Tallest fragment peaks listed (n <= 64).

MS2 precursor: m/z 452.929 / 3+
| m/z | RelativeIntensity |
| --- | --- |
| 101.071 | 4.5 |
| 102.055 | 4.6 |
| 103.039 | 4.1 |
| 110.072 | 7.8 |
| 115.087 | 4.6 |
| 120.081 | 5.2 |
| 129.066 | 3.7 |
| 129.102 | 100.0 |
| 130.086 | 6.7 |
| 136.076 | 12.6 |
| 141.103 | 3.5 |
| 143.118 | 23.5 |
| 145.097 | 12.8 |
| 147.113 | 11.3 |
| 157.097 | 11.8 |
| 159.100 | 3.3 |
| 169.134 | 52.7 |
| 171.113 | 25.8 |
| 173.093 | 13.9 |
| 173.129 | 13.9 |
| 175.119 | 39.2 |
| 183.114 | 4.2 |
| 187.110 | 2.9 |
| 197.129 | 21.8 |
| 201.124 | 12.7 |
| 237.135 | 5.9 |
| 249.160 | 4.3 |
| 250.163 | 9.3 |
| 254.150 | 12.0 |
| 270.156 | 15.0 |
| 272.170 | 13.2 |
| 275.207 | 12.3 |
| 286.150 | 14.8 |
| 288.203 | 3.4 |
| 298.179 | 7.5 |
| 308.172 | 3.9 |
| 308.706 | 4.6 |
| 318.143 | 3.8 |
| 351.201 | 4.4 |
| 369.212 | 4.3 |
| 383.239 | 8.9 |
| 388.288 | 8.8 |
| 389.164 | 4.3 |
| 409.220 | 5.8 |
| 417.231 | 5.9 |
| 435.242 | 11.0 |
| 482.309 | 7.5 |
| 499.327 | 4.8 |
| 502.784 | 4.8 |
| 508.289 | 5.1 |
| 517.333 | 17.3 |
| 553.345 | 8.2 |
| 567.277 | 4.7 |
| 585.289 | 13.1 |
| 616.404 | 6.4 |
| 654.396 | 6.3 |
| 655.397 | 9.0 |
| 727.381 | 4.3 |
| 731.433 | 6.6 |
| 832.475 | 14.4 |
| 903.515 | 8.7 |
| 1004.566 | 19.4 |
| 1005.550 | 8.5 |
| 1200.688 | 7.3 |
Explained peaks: 102.055 [Imm-E] | 129.102 [a2] | 130.086 [y1-17] | 147.113 [y1] | 157.097 [b2] | 250.163 [y4-18^2] | 254.150 [b3] | 275.207 [y2] | 298.179 [PVT internal] | 308.706 [y5^2] | 369.212 [PVTA internal] | 388.288 [y3] | 389.164 [TATD internal] | 499.327 [y4-18] | 502.784 [y9^2] | 517.333 [y4] | 585.289 [PVTATD internal] | 616.404 [y5] | 731.433 [y6] | 832.475 [y7] | 903.515 [y8] | 1004.566 [y9] | 1200.688 [y11]
ID: GVPVTATDVEIKK
Probability correct: 99%
Mods: none; Matched intensity: 41%; Bonds covered: 11 of 12; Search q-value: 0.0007; Precursor neutral mass: 1355.765 Da; Specificity: one end was not made by the enzyme

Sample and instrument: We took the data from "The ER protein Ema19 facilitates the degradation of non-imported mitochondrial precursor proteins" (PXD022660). Species in the dataset: Chlamydomonas reinhardtii and Saccharomyces cerevisiae. Sample conditions: material: cell lysate; medium: full medium with 2% glucose; extract: GFP-Trap co-immunoprecipitation, on-bead tryptic digest. Proteins were cut into peptides with trypsin. MS instrument: Q Exactive HF. Charge deconvolution was applied to those fragments whose charge was readable.